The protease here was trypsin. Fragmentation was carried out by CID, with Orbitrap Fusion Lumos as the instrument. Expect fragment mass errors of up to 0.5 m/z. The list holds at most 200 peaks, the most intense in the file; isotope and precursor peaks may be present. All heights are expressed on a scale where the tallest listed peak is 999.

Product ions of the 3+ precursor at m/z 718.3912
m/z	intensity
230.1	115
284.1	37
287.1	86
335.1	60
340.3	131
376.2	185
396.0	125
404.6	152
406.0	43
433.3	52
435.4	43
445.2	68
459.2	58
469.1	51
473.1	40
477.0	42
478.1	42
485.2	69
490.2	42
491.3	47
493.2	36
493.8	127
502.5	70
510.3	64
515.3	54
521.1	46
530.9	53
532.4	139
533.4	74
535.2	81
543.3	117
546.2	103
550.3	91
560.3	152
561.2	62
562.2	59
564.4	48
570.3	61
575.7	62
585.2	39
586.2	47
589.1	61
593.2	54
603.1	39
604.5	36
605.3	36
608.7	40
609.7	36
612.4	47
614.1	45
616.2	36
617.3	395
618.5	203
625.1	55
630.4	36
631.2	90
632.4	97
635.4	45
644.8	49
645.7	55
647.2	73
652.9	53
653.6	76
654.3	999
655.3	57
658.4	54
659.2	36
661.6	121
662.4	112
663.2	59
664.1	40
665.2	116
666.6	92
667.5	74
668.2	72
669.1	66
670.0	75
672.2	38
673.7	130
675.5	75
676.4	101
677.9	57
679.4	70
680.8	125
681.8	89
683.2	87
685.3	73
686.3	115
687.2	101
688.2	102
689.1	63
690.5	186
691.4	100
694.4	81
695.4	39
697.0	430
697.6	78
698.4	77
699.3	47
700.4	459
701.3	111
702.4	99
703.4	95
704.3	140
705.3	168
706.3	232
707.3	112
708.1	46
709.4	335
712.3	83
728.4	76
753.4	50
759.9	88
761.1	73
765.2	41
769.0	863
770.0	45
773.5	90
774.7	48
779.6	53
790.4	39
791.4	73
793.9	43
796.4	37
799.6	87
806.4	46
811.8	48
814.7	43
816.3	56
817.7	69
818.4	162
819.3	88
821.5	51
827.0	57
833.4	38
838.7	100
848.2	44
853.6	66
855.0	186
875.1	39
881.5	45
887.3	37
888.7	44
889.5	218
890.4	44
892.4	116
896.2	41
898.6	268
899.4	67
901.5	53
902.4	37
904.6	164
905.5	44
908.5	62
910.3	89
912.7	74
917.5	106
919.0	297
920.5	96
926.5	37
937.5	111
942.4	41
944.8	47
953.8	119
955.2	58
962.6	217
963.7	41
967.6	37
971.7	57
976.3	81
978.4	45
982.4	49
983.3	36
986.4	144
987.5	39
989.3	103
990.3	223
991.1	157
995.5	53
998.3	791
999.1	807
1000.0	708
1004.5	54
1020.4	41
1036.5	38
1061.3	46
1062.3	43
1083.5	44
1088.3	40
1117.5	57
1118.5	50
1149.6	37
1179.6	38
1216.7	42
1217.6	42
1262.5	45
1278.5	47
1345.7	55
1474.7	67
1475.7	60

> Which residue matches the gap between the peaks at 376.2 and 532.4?
Gap 156.2: arginine (R), residue mass 156.1.

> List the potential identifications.
  [TMT6plex]-SQGDSNVSLVEEFRK[TMT6plex]: confident

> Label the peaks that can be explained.
y1 376.2 | y2 532.4 | y3 679.4 | y3++ 340.3 | y5 937.5 | y6 1036.5 | y7 1149.6 | y11++ 769.0 | y13++ 855.0 | y14++ 919.0 | b2 445.2 | b4 617.3 | b5 704.3 | b6 818.4 | b7 917.5 | b8 1004.5 | b9 1117.5 | b10 1216.7 | b11 1345.7 | b11++ 673.7 | b12 1474.7 | b14++ 889.5 | y5-NH3 920.5 | b5-H2O 686.3 | b8-H2O++ 493.8 | b9-H2O++ 550.3 | b4 M+1 618.5 | b6 M+1 819.3 | b9 M+1 1118.5 | b12 M+1 1475.7

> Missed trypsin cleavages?
1: after R14.